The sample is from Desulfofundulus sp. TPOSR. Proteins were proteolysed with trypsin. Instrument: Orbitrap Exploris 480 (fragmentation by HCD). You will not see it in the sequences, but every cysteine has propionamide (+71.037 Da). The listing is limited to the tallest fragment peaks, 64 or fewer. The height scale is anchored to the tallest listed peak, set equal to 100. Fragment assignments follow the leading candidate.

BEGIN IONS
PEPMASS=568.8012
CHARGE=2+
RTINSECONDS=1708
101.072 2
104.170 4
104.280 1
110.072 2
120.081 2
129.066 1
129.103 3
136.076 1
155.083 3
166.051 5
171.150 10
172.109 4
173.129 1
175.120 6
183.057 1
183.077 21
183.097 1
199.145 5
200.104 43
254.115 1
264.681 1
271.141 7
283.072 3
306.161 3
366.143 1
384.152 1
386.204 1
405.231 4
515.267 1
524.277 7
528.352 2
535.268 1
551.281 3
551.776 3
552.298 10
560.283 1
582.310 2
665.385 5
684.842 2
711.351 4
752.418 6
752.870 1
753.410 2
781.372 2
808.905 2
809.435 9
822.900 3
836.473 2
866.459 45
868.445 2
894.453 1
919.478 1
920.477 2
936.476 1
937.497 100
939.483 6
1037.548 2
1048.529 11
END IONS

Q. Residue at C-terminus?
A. Arginine, i.e. R.

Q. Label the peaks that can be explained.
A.
y1 +R: 175.12
y2 +M: 306.16
y3 +V: 405.23
y4 +F: 552.30
y5 +L: 665.39
y6 +S: 752.42
y7 +G: 809.44
y8 +G: 866.46
y9 +A: 937.50
b2 +AQ: 200.10
b3 +A: 271.14
y4-NH3: 535.27
y9-H2O: 919.48
y9-NH3: 920.48
y10-NH3: 1048.53
y10-H2O(2+): 524.28
b2-NH3: 183.08
b3-NH3: 254.12
a2: 172.11
precursor-NH3(2+): 560.28
internal AG: 129.07
immonium Q: 101.07
immonium F: 120.08

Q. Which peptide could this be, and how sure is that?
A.
1. AQAGGSLFVMR: 0.99

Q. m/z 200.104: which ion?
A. At m/z 200.104: b2, corresponding to the first 2 residues (AQ), charge 1+.

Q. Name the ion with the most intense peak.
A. The annotation at m/z 937.497 is y9, which stands for the last 9 residues (AGGSLFVMR), charge 1+.

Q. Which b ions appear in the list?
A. b2 and b3.

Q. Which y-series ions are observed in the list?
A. y1, y2, y3, y4, y5, y6, y7, y8 and y9.